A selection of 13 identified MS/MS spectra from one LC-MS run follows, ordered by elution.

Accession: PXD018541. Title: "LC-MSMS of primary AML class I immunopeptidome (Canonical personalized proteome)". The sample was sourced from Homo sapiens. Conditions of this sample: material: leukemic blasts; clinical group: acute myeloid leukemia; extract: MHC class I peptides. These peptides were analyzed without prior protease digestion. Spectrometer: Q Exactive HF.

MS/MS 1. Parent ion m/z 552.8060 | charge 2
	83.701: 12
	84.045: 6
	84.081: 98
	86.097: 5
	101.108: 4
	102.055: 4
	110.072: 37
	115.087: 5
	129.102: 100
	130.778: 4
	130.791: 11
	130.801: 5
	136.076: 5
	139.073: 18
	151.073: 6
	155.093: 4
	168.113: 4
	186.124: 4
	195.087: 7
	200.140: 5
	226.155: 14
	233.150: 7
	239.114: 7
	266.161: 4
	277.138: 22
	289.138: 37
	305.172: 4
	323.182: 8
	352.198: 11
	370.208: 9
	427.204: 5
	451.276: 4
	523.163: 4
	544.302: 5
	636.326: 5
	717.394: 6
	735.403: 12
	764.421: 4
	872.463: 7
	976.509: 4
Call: KGHKFHHTI
Conf.: very high
Competing matches: none in contention
Stretches of unproven order: F5-H6, T8-I9
Ion assignments: K-NH3 immonium 84.08; H immonium 110.07; b6 735.40; y3-H2O 352.20; y3 370.21; b3 323.18; b7 872.46; y2 233.15; b6-H2O 717.39; L/I immonium 86.10; y5-H2O 636.33; b3-H2O 305.17; b2 186.12; b2-H2O 168.11; b4 451.28; y6-H2O 764.42; y8 976.51; a1 101.11

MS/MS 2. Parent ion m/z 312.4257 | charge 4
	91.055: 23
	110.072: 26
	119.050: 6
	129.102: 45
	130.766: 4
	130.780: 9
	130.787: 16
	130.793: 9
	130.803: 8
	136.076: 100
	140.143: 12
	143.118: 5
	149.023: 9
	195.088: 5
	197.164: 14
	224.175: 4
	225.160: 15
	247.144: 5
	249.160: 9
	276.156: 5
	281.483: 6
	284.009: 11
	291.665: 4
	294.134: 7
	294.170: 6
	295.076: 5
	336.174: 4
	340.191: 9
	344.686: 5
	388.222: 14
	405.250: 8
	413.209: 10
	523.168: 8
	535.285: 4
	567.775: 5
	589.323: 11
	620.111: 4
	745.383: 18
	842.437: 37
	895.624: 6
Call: KIYPGHGRRY
Conf.: high
Competing matches: none in contention
Stretches of unproven order: K1-Y3, G7-Y10
Ion assignments: Y immonium 136.08; y7 842.44; H immonium 110.07; y6 745.38; b2-NH3 225.16; b3-NH3 388.22; y7-NH3²⁺ 413.21; b3 405.25; y7³⁺ 281.48; y5²⁺ 344.69; internal GH 195.09; y4²⁺ 276.16; b2-H2O 224.18; y5-NH3²⁺ 336.17

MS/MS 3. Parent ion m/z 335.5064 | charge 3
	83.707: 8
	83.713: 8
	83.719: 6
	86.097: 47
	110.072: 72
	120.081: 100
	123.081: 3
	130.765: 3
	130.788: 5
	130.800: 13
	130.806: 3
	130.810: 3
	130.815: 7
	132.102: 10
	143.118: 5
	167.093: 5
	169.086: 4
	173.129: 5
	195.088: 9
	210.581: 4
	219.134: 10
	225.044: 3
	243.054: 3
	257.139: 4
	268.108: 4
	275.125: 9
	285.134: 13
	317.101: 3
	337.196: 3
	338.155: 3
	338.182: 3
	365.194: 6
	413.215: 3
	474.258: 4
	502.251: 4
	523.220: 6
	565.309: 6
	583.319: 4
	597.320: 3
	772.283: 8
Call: FHHGLGHSL
Conf.: very high
Competing matches: none in contention
Stretches of unproven order: F1-H2, G4-L5, G6-H7
Ion assignments: F immonium 120.08; H immonium 110.07; L/I immonium 86.10; b2 285.13; y1 132.10; y2 219.13; internal HH 275.13; internal HG 195.09; y6-H2O 565.31; internal HGLG 365.19; internal HG-CO 167.09; a2 257.14; y6 583.32; y3-H2O 338.18; y4 413.22

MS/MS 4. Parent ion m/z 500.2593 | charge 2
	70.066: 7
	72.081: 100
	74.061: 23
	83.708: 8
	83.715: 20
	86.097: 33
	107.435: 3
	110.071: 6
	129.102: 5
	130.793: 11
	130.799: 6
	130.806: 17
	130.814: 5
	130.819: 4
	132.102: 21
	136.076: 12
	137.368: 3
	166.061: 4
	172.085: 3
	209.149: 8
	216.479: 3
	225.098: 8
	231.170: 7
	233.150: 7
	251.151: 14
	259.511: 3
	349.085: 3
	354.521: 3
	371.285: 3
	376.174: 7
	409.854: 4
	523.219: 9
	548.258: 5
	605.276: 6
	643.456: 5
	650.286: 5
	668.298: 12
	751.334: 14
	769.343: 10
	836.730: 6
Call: IHTDSNTVL
Conf.: very high
Competing matches: none in contention
Stretches of unproven order: I1-H2, T3-N6
Ion assignments: V immonium 72.08; L/I immonium 86.10; T immonium 74.06; y1 132.10; b7-H2O 751.33; b2 251.15; b6 668.30; b7 769.34; b7-H2O²⁺ 376.17; y2 231.17; H immonium 110.07; b6-H2O 650.29

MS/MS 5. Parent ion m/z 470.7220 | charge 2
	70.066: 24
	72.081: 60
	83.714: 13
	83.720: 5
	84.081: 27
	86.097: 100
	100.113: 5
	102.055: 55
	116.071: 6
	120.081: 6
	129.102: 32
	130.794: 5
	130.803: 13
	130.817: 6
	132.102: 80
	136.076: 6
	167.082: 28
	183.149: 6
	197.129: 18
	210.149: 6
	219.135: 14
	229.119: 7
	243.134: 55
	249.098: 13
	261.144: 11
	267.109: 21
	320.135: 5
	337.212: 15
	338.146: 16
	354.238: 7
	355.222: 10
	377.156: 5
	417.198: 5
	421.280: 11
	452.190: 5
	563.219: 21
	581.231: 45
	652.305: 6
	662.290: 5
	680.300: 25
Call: EHAGGEVEL
Conf.: very high
Competing matches: none in contention
Stretches of unproven order: E1-H2
Ion assignments: L/I immonium 86.10; y1 132.10; V immonium 72.08; a1 102.06; y2-H2O 243.13; b6 581.23; b7 680.30; b2 267.11; b6-H2O 563.22; b3 338.15; b2-H2O 249.10; y2 261.14; internal EV 229.12; a7 652.31; b5 452.19; b7-H2O 662.29; b3-H2O 320.14; b4-H2O 377.16

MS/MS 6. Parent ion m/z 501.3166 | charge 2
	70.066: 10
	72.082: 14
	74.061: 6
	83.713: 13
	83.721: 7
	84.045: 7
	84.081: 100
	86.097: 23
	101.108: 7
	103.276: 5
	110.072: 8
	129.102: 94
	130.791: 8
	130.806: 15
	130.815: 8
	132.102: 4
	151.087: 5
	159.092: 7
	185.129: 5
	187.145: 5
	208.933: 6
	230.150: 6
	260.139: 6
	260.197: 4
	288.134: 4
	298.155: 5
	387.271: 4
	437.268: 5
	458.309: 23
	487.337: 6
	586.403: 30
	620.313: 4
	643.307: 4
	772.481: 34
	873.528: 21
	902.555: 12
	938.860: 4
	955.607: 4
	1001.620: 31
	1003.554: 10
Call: KTWKAIRV
Conf.: very high
Competing matches: none in contention
Stretches of unproven order: I6-V8
Ion assignments: K-NH3 immonium 84.08; y6 772.48; prec 1001.62; y5 586.40; y4 458.31; L/I immonium 86.10; y7 873.53; V immonium 72.08; a1 101.11; W immonium 159.09; T immonium 74.06; b2 230.15; y7²⁺ 437.27; y3 387.27

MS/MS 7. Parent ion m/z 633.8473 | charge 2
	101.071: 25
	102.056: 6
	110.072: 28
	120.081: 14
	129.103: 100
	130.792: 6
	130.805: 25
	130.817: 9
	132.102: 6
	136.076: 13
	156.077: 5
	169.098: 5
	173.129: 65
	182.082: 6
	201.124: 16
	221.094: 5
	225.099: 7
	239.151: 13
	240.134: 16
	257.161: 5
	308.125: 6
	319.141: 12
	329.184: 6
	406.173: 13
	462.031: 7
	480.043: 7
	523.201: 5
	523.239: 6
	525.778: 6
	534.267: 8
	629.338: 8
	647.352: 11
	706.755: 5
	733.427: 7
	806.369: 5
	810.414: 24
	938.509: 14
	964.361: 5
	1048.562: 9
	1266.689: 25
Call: SIQKYIKSHY
Conf.: very high
Competing matches: none in contention
Stretches of unproven order: S1-I2
Ion assignments: a2 173.13; H immonium 110.07; prec 1266.69; Q immonium 101.07; y6 810.41; b2 201.12; y7 938.51; Y immonium 136.08; y3 406.17; y2 319.14; y5 647.35; y8-H2O 1048.56; y5-H2O 629.34; y4 534.27; b6 733.43; internal SH 225.10; y1 182.08; b3 329.18; internal QK 257.16

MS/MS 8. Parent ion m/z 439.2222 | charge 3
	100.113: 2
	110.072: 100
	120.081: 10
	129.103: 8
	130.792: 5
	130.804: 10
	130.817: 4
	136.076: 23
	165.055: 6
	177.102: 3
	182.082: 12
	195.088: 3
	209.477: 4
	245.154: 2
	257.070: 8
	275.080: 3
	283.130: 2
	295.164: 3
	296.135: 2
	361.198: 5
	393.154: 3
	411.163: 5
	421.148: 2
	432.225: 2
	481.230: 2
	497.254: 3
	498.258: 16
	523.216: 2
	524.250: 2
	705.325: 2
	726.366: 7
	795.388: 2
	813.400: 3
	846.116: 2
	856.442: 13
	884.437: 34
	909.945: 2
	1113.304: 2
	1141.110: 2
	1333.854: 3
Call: GFRHIDSAHLY
Conf.: very high
Competing matches: none in contention
Stretches of unproven order: G1-R3
Ion assignments: H immonium 110.07; b8 884.44; Y immonium 136.08; b4 498.26; a8 856.44; y1 182.08; F immonium 120.08; b6 726.37; b3 361.20; internal DSAH 411.16; a2 177.10; b7 813.40; y2 295.16; b7-H2O 795.39; y6 705.33; internal SAH 296.14; b4-NH3 481.23; y3 432.23

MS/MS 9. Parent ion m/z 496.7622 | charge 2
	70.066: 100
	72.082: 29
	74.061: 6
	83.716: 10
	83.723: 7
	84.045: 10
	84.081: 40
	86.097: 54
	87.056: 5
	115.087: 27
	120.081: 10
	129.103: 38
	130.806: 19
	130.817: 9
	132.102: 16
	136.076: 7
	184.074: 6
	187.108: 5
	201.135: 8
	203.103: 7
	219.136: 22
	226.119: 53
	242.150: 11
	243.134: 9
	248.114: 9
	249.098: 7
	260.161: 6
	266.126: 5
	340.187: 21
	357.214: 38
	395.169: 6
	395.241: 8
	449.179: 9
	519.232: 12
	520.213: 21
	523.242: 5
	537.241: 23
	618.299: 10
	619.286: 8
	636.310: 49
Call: QHEAAVPQL
Conf.: very high
Competing matches: none in contention
Stretches of unproven order: Q1-H2
Ion assignments: P immonium 70.07; L/I immonium 86.10; internal PQ 226.12; b6 636.31; y3 357.21; V immonium 72.08; b5 537.24; y3-NH3 340.19; b5-NH3 520.21; y1 132.10; b5-H2O 519.23; y2-H2O 242.15; b6-H2O 618.30; E-H2O immonium 84.05; b4-NH3 449.18; y2-NH3 243.13; b2-H2O 248.11; b6-NH3 619.29; b2-NH3 249.10; y2 260.16; b3 395.17; b2 266.13

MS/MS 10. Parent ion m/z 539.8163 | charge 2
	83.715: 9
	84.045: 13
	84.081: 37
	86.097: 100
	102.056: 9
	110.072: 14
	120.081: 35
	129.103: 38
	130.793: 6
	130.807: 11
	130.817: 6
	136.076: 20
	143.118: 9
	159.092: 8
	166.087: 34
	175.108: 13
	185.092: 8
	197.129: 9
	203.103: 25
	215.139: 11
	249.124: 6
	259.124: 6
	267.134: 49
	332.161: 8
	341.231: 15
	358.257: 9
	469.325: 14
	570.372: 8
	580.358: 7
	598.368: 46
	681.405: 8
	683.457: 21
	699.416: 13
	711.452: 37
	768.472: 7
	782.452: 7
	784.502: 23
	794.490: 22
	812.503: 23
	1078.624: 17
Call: RALKEITTF
Conf.: very high
Competing matches: none in contention
Stretches of unproven order: R1-L3
Ion assignments: L/I immonium 86.10; y2 267.13; b5 598.37; K-NH3 immonium 84.08; b6 711.45; F immonium 120.08; y1 166.09; internal TT 203.10; b7 812.50; a7 784.50; b7-H2O 794.49; a6 683.46; prec 1078.62; b3 341.23; b4 469.33; E-H2O immonium 84.05; internal TT-CO 175.11; internal IT 215.14; internal IT-H2O 197.13; E immonium 102.06; a5 570.37; internal TT-H2O 185.09; b5-H2O 580.36; y2-H2O 249.12

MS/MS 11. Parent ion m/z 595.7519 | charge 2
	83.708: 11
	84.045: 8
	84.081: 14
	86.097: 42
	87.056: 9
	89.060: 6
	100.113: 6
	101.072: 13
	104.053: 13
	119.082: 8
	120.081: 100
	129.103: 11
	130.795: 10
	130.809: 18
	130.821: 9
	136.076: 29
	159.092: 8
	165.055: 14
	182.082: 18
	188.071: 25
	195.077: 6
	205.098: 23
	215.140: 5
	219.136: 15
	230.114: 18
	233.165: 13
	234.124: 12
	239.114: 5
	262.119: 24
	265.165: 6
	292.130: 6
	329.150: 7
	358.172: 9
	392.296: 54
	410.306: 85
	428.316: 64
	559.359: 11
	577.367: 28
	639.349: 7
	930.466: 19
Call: TQQMAGMNFY
Conf.: high
Competing matches: none in contention
Stretches of unproven order: T1-Q2, M4-N8
Ion assignments: F immonium 120.08; Y immonium 136.08; y1 182.08; b2 230.11; M immonium 104.05; Q immonium 101.07; N immonium 87.06; b3 358.17; Q-NH3 immonium 84.05; y2 329.15

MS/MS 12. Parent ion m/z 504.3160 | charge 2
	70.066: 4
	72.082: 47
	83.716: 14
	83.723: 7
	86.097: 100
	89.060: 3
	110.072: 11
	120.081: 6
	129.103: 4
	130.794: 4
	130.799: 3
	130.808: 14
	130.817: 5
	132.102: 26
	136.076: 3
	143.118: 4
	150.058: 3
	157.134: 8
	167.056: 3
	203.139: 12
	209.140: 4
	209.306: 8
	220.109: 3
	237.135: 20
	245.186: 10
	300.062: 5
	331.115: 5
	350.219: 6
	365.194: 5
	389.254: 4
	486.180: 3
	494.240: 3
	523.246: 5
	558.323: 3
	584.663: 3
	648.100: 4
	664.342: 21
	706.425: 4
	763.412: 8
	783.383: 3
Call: VHLKDLVAL
Conf.: very high
Competing matches: none in contention
Stretches of unproven order: V1-H2, K4-L6
Ion assignments: L/I immonium 86.10; V immonium 72.08; y1 132.10; b2 237.14; y2 203.14; H immonium 110.07; b3 350.22; b6 706.43; a2 209.14

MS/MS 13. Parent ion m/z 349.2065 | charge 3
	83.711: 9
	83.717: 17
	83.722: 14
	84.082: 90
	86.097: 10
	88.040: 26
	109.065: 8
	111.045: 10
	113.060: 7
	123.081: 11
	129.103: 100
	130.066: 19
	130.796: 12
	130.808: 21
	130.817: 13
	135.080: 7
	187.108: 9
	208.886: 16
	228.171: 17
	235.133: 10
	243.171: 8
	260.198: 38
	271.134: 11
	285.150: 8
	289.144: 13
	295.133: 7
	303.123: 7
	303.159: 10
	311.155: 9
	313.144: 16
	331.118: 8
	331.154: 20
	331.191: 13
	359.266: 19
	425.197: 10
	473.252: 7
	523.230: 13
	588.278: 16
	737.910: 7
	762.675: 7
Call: KSWADVVKL
Conf.: high
Competing matches: none in contention
Stretches of unproven order: K1-A4, K8-L9
Ion assignments: K-NH3 immonium 84.08; y2 260.20; D immonium 88.04; y3 359.27; b5 588.28; L/I immonium 86.10; y2-NH3 243.17; b4 473.25